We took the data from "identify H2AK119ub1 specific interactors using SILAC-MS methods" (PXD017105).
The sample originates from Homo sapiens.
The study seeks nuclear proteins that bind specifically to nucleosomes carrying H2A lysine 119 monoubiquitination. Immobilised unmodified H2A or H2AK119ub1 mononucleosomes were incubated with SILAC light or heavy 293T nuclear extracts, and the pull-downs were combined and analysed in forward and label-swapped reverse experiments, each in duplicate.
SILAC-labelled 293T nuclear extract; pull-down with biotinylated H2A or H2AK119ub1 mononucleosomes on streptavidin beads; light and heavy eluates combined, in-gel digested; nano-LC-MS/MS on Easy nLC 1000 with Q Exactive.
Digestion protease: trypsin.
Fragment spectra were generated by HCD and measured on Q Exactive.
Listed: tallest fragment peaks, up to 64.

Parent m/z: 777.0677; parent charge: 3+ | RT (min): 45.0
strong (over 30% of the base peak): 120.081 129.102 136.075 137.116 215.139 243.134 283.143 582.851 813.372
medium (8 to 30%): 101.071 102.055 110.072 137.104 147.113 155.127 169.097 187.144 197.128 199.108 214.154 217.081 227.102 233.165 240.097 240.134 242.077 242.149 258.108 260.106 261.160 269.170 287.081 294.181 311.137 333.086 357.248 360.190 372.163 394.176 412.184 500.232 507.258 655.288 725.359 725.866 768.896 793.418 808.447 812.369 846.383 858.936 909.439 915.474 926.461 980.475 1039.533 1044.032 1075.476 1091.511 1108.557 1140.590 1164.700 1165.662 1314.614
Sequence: LEEQLMK(+8.01)LEVQATDR(+10.01)EENK(+8.01)
P(correct): 99%
PTMs: a heavy SILAC label on K7, a heavy SILAC label on R15 and a heavy SILAC label on K19
Molecular formula: C78[13C]18H163N19[15N]8O36S
Monoisotopic mass: 2328.1841 Da
Cleavages seen: 10 of 18
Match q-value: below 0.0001
Protein match: DNA topoisomerase 1 (TOP1, P11387)
Protein positions: 694-712
Neutral mass: 2328.181 Da
Residues the ladder does not order: E3-Q4, L8-Q11, T13-E17
Labelled peaks:
101.07: immonium Q
102.06: immonium E
137.12: y1-H2O
155.13: y1
215.14: a2
243.13: b2
269.17: y2
500.23: b4
725.36: y12++
725.87: y12++ iso1
793.42: y13++
858.94: y14++
909.44: y7
915.47: y15++
980.48: y8
1044.03: y17++
1091.51: y9-NH3
1108.56: y18++